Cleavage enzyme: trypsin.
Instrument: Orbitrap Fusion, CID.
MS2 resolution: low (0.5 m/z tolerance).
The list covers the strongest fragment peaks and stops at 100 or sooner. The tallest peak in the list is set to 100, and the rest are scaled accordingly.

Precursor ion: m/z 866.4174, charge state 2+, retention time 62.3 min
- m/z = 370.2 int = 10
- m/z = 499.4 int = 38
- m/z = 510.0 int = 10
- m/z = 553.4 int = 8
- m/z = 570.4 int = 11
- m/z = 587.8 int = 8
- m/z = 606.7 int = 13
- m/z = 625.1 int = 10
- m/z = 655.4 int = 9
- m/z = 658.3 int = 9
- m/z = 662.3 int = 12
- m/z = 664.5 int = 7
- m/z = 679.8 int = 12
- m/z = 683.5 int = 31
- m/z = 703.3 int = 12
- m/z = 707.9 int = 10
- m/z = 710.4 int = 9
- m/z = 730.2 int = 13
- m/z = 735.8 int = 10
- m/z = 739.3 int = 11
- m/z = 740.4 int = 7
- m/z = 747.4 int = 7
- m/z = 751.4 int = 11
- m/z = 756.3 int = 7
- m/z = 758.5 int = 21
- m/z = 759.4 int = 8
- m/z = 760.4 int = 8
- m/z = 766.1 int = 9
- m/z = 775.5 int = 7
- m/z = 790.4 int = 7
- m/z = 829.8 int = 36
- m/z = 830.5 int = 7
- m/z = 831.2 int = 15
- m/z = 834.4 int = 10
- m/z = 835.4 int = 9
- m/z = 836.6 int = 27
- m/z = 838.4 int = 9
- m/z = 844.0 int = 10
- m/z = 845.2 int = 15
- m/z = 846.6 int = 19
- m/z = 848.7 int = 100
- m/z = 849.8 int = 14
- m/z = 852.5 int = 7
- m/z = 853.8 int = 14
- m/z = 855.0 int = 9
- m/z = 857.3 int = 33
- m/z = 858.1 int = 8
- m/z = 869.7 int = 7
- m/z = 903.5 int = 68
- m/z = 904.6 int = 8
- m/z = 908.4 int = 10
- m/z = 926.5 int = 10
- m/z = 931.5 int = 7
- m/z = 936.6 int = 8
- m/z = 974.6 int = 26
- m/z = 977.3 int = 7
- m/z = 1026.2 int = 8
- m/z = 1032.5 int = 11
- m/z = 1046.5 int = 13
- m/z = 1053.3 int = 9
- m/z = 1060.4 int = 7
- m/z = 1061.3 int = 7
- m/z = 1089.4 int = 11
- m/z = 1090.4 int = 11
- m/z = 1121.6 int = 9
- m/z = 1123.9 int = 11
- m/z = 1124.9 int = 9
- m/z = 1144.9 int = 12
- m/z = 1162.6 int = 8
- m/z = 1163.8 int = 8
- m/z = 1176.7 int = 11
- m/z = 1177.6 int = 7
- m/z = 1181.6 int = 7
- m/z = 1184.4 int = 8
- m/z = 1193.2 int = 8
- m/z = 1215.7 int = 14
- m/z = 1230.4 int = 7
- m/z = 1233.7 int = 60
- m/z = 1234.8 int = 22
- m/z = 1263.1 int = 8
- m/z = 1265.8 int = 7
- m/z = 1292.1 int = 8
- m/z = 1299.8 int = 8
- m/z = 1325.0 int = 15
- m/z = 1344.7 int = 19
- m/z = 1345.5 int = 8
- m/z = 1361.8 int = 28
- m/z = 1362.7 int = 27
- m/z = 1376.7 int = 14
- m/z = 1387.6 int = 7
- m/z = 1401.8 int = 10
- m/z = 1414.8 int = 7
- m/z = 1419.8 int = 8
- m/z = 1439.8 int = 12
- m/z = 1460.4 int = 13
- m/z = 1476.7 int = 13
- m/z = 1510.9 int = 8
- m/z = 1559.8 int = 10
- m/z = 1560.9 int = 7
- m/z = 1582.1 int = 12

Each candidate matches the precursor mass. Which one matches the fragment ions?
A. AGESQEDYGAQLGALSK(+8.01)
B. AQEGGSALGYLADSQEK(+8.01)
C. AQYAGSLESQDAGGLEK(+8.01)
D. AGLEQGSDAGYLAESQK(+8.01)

AGLEQGSDAGYLAESQK(+8.01), choice D.

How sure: very high, 99%
Explained peaks: 370.2 y3; 499.4 y4 or b5; 553.4 y5-17; 570.4 y5; 683.5 y6; 758.5 b8; 759.4 b8+i; 831.2 y16^2; 846.6 y7; 857.3 p-18^2; 903.5 y8; 904.6 y8+i; 974.6 y9; 1032.5 b11-17; 1162.6 b12; 1176.7 y11; 1177.6 y11+i; 1215.7 b13-18 or y12-18; 1233.7 y12; 1234.8 y12+i; 1344.7 b14-18 or y13-17; 1361.8 y13; 1559.8 b16-18